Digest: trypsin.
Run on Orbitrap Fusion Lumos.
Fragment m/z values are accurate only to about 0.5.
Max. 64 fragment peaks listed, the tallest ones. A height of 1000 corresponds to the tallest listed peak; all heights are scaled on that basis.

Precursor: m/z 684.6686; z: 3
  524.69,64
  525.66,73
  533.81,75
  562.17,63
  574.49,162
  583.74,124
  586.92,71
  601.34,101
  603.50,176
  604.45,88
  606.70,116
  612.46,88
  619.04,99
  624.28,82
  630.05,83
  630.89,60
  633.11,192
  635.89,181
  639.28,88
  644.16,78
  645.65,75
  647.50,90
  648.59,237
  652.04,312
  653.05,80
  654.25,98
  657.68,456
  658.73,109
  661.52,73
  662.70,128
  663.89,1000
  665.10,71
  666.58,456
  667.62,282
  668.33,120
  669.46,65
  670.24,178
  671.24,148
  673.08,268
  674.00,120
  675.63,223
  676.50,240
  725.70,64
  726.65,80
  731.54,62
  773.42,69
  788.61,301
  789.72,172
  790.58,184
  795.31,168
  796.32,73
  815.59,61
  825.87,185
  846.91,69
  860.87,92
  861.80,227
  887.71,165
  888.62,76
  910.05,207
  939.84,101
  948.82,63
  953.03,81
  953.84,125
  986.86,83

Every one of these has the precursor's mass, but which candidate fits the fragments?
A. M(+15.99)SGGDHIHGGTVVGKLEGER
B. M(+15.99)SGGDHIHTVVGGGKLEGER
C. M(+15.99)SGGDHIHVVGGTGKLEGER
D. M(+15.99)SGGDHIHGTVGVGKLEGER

A (M(+15.99)SGGDHIHGGTVVGKLEGER). Ion matches (b and y): 17 for A, 14 for B, 14 for C and 15 for D.

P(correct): 0.99
Explained peaks:
603.50 y5
731.54 y6
788.61 y7
887.71 y8
986.86 y9
670.24 y13++
726.65 y14++
795.31 y15++
953.03 y19++
601.34 b6
633.11 b13++
725.70 b15++
939.84 b19++
604.45 y5 isotope
789.72 y7 isotope
888.62 y8 isotope